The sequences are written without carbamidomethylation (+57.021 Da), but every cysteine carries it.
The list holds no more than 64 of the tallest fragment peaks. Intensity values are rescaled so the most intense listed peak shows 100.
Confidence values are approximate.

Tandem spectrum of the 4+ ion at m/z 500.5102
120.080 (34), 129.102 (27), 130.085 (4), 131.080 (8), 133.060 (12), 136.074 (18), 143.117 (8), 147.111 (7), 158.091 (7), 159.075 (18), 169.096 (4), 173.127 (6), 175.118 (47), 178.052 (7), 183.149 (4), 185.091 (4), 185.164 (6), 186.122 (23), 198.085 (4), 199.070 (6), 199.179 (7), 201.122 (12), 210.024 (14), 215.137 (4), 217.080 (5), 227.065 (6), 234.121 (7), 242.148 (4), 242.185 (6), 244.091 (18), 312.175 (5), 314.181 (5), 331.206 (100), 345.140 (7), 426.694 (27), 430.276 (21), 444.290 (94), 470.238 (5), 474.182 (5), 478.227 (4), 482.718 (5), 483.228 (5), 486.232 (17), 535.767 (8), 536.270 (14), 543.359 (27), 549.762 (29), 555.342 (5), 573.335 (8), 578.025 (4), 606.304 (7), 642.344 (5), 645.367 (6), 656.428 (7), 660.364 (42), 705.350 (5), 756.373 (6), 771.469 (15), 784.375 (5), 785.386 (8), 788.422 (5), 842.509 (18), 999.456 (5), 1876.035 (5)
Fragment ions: 175.12 (y_1 +R), 331.21 (y_3 +GV), 444.29 (y_4 +L), 573.34 (y_5 +E), 660.36 (y_6 +S), 788.42 (y_7 +Q), 244.09 (b_2 +DQ), 426.69 (b_7^2), 999.46 (b_8 +F), 549.76 (b_9^2 +V), 606.30 (b_10^2 +L), 158.09 (y_1-NH3), 314.18 (y_3-NH3), 227.07 (b_2-NH3), 199.07 (int SE-H2O), 217.08 (int SE), 242.15 (int LQ), 345.14 (int QSE), 120.08 (immonium F)
Top candidate: DQDKVHEFVLQSELGVR, 0.99
Error: -2.7 ppm; Share of listed intensity explained: 53%; Backbone bonds with an ion: 10 of 16; Observed mass: 1998.012 Da; Order not shown by the fragments: D1-Q2, D3-E7, G15-V16

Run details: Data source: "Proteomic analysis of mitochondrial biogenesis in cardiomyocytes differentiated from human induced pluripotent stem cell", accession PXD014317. Species listed for the study: Homo sapiens and Mus musculus. Sample conditions: material: iPSC-derived cardiomyocytes; time: day 115 of differentiation; extract: mitochondria-enriched protein extract. Proteins were cut into peptides with trypsin. Measured on Q Exactive.